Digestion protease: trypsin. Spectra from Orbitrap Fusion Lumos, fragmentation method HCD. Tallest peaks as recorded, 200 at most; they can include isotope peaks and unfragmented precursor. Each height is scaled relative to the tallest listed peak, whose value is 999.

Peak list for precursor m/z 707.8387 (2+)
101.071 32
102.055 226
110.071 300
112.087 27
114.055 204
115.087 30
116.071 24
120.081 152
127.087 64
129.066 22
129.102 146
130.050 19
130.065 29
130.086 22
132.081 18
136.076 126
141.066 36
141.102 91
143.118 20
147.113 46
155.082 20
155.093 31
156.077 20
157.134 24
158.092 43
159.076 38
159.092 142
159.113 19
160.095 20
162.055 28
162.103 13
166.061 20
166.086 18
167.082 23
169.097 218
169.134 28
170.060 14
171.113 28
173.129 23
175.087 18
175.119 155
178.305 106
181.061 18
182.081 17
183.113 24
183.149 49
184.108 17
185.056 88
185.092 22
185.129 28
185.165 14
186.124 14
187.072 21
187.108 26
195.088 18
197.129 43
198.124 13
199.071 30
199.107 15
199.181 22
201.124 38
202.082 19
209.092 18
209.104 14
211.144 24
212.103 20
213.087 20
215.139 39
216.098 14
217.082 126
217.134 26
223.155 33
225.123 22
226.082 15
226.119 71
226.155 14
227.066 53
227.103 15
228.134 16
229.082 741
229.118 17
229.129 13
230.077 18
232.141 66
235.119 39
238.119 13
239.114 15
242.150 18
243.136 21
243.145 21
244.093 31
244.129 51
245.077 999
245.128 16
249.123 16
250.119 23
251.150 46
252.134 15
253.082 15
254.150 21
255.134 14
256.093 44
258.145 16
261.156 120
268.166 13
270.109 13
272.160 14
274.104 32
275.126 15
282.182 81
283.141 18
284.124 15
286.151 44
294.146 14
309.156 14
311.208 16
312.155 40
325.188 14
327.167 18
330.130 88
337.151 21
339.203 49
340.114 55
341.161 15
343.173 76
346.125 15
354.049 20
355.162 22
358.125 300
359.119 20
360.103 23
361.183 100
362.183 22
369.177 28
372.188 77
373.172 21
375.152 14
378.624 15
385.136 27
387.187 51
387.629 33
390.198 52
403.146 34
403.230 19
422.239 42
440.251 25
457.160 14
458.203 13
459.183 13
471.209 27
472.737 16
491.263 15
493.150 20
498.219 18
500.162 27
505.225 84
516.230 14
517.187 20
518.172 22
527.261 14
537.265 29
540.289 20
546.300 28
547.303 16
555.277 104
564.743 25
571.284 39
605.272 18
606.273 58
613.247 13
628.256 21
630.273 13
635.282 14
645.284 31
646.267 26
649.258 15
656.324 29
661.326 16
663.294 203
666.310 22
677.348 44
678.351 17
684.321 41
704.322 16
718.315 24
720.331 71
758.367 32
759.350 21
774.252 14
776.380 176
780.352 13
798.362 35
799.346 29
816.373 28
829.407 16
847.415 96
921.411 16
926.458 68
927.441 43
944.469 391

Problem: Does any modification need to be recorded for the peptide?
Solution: Yes. Modification list: acetylation on the N-terminus.

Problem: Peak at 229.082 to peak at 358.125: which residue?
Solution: For a gap of 129.043, the match is glutamate (E), with residue mass 129.043.

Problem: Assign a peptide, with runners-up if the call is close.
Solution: [Acetyl]-ADEIPALGTDENK (99%)

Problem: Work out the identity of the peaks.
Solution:
Imm-E: 102.055
b1: 114.055
y1-H2O: 129.102
y1-NH3: 130.086
y1: 147.113
b2: 229.082
internal ALG: 242.150
y2-H2O: 243.145
y2-NH3: 244.129
internal LGT-H2O: 254.150
internal GTD-H2O: 256.093
y2: 261.156
internal LGT: 272.160
internal GTD: 274.104
internal IPA: 282.182
a3: 330.130
internal PALG: 339.203
b3-H2O: 340.114
internal TDE: 346.125
b3: 358.125
internal DEN: 359.119
y3-H2O: 372.188
y3-NH3: 373.172
internal LGTD: 387.187
y3: 390.198
internal GTDE: 403.146
internal PALGT: 440.251
b4: 471.209
y9 2+: 472.737
y4: 505.225
internal PALGTD: 555.277
y5: 606.273
y6-H2O: 645.284
y6-NH3: 646.267
y6: 663.294
y7-H2O: 758.367
y7-NH3: 759.350
y7: 776.380
y8-H2O: 829.407
y8: 847.415
y9-H2O: 926.458
y9-NH3: 927.441
y9: 944.469

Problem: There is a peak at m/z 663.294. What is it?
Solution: The ion at m/z 663.294 is y6, corresponding to the last 6 residues (GTDENK), charge 1+.